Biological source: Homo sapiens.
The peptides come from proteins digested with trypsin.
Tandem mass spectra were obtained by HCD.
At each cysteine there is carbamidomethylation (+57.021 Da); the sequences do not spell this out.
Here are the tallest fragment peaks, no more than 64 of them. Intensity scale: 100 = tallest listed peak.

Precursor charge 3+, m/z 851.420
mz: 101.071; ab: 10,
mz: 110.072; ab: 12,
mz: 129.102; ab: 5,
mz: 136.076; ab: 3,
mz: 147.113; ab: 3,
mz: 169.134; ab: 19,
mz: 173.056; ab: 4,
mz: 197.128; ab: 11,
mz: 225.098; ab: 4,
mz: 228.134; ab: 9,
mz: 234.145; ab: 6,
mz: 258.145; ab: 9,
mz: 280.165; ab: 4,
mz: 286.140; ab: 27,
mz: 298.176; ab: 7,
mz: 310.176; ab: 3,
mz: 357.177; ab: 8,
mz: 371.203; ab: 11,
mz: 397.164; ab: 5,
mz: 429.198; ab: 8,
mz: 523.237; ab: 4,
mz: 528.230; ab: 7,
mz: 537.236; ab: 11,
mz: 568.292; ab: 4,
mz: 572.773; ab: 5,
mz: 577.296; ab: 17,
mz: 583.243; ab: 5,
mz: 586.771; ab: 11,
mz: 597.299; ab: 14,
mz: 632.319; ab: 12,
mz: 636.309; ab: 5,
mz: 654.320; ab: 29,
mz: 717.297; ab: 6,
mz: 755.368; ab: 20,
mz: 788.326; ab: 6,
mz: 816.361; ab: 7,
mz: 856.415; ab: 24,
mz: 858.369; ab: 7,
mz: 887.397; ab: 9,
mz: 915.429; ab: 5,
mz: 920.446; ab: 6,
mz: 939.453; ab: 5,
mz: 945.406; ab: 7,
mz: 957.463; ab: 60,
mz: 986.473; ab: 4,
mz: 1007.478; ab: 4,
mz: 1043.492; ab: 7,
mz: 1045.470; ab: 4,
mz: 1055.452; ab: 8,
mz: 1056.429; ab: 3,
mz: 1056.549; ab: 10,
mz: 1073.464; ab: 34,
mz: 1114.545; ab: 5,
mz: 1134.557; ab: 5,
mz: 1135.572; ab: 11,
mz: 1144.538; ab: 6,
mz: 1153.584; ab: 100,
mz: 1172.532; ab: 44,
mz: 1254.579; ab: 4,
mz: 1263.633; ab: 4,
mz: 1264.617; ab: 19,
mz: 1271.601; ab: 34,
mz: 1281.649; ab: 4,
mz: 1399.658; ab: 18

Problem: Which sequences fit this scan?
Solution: DGLASYNHSQVVQPVTTTGPEHSK [99%]

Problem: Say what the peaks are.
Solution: Imm-Q = 101.071; Imm-H = 110.072; y1-H2O = 129.102; Imm-Y = 136.076; y1 = 147.113; int. PV-CO = 169.134; b2 = 173.056; int. PV = 197.128; int. HS = 225.098; int. QV = 228.134; y2 = 234.145; a3 = 258.145; int. PVT-H2O = 280.165; b3 = 286.140; int. PVT = 298.176; b4 = 357.177; y3 = 371.203; b10-H2O 2+ = 528.230; b10 2+ = 537.236; y11-H2O 2+ = 568.292; y11 2+ = 577.296; b11 2+ = 586.771; y5 = 597.299; y12-H2O 2+ = 632.319; b12 2+ = 636.309; y6 = 654.320; y7 = 755.368; y8 = 856.415; b8 = 858.369; y9-H2O = 939.453; b9 = 945.406; y9 = 957.463; a10 = 1045.470; b10-H2O = 1055.452; b10-NH3 = 1056.429; b10 = 1073.464; y11-H2O = 1135.572; a11 = 1144.538; y11 = 1153.584; b11 = 1172.532; b12-NH3 = 1254.579; y12-H2O = 1263.633; y12-NH3 = 1264.617; b12 = 1271.601; y12 = 1281.649; b13 = 1399.658

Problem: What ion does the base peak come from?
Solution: m/z 1153.584 represents y11, namely the last 11 residues (PVTTTGPEHSK), charge 1+.

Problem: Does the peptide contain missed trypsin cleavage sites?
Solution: None.

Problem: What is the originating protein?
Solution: Aryl hydrocarbon receptor nuclear translocator (ARNT, P27540), residues 517 to 540.

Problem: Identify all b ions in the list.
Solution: b2, b3, b4, b8, b9, b10, b11, b12 and b13.